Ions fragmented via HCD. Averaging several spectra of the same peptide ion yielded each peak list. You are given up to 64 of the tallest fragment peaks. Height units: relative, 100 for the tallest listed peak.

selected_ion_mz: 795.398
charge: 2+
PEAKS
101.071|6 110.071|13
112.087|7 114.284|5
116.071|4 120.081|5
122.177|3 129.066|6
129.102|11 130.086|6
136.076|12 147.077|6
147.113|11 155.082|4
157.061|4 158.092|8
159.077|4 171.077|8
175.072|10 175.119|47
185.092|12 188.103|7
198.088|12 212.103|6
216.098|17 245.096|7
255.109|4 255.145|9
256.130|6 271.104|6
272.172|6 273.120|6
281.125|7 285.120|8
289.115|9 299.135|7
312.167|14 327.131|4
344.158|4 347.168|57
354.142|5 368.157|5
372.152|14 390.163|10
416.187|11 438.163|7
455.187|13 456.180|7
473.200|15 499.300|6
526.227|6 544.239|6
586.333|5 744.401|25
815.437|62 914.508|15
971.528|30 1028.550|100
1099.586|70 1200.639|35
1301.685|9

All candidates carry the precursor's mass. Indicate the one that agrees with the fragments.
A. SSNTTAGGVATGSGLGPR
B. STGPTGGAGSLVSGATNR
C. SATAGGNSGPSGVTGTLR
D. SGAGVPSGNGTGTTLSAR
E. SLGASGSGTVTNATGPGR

A
How many b and y ions does each candidate match? 15 for A, 1 for B, 2 for C, 3 for D and 1 for E.

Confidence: secure
Explained peaks: y12 1028.550, y13 1099.586, y9 815.437, y1 175.119, y14 1200.639, y11 971.528, y8 744.401, internal NT 216.098, y10 914.508, b5-H2O 473.200, y3-NH3 312.167, b4-H2O 372.152, internal NT-H2O 198.088, b2 175.072, b4 390.163, y15 1301.685, y2-NH3 255.145, b3 289.115, y1-NH3 158.092, internal NT-CO 188.103, imm R-NH3 112.087, b6-H2O 544.239, a2 147.077, b3-H2O 271.104, y5 499.300, internal AG-CO 101.071, internal AG 129.066, y2 272.172, y6 586.333, b2-H2O 157.061, internal TG 159.077, internal GP 155.082